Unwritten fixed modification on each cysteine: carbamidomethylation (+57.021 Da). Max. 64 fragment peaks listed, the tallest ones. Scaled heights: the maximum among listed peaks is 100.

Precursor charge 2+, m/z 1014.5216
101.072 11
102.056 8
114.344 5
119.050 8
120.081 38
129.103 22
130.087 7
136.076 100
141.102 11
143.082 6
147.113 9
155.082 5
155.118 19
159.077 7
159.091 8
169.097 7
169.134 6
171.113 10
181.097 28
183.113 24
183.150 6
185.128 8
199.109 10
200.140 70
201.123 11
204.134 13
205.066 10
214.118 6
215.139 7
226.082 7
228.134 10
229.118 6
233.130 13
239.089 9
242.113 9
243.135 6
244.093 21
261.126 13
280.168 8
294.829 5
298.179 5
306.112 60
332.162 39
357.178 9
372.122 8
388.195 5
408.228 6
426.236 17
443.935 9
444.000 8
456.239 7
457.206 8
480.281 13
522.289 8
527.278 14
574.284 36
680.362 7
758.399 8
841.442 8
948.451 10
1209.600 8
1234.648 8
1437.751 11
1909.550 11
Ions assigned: 147.11 is y1 | 204.13 is y2 | 480.28 is y4 | 680.36 is y6 | 1437.75 is y13 | 159.08 is b2 | 306.11 is b3 | 129.10 is y1-H2O | 130.09 is y1-NH3 | 242.11 is b3-CH4SO | 426.24 is b5-CH4SO | 332.16 is int M(ox)LA | 574.28 is int PYAIE | 102.06 is immonium E | 136.08 is immonium Y
What it could be: {"TGM(ox)LATPYAIELAAEYLGK": "90%"}
Precursor mass error: +0.1 ppm | Bond coverage: 7 of 18 | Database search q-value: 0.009 | Order taken from the database: T1-G2, L4-T6, P7-A13, A14-E15, Y16-L17

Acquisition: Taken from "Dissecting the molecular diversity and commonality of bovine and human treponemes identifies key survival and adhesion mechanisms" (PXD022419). Cleavage enzyme: trypsin. Instrument for these spectra: Q Exactive.